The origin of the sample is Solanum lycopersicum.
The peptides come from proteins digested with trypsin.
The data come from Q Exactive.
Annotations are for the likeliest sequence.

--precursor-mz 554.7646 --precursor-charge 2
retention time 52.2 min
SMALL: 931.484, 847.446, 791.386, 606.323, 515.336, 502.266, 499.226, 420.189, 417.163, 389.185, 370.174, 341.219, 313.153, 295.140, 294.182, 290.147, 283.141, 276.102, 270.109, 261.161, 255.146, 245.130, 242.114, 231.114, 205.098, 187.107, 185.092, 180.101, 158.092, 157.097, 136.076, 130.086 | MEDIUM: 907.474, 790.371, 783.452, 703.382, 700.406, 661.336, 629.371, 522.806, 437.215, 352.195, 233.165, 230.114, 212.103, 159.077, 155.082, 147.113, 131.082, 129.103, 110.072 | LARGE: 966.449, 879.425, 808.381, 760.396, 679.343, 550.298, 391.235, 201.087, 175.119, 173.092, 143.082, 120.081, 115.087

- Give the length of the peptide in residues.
  The peptide is 10 residues long.

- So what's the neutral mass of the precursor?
  The m/z less the proton mass (1.00728), all multiplied by 2, is 1107.515 Da.

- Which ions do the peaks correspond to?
  115.087 a2
120.081 imm F
131.082 internal-AS-CO
143.082 b2
158.092 y1-NH3
159.077 internal-AS
173.092 internal-AE-CO
175.119 y1
201.087 internal-AE
212.103 b3-H2O
230.114 b3
233.165 internal-IF-CO
261.161 internal-IF
283.141 b4-H2O
290.147 y2
417.163 internal-SAEE
420.189 y3-NH3
437.215 y3
550.298 y4
661.336 y5-H2O
679.343 y5
790.371 y6-H2O
808.381 y6
879.425 y7
966.449 y8

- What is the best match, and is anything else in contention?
  AASAEEIFDR (almost certain)

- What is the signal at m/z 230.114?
  mz=230.114; ion=b3; description=the first 3 residues (AAS), charge 1+